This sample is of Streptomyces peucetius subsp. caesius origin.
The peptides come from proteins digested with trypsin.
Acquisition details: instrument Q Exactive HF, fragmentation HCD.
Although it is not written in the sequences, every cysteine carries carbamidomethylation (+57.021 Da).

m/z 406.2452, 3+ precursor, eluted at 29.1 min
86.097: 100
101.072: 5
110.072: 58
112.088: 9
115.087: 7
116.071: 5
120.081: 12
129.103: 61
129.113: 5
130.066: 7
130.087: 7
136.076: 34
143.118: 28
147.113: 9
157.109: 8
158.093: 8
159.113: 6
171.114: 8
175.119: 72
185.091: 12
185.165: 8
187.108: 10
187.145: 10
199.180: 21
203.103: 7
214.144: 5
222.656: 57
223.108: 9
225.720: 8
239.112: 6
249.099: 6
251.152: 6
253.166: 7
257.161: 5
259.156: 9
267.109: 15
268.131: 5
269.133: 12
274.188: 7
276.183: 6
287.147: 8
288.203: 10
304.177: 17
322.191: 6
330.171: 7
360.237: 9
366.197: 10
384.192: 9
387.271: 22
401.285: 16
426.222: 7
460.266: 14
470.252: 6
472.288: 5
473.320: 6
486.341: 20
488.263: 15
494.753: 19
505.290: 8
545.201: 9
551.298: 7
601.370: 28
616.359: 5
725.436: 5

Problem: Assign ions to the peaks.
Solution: 175.119 [y1 +R]; 274.188 [y2 +V]; 387.271 [y3 +L]; 486.341 [y4 +V]; 601.370 [y5 +D]; 304.177 [b2 +RF]; 488.263 [b4 +PS]; 616.359 [b5 +K]; 366.197 [b6++ +D]; 157.109 [y1-H2O]; 158.093 [y1-NH3]; 257.161 [y2-NH3]; 470.252 [b4-H2O]; 129.113 [a1]; 276.183 [a2]; 460.266 [a4]; 86.097 [immonium L/I]; 112.088 [immonium R-NH3]; 120.081 [immonium F]

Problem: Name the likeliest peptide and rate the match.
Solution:
  RFPSKDVLVR, 99%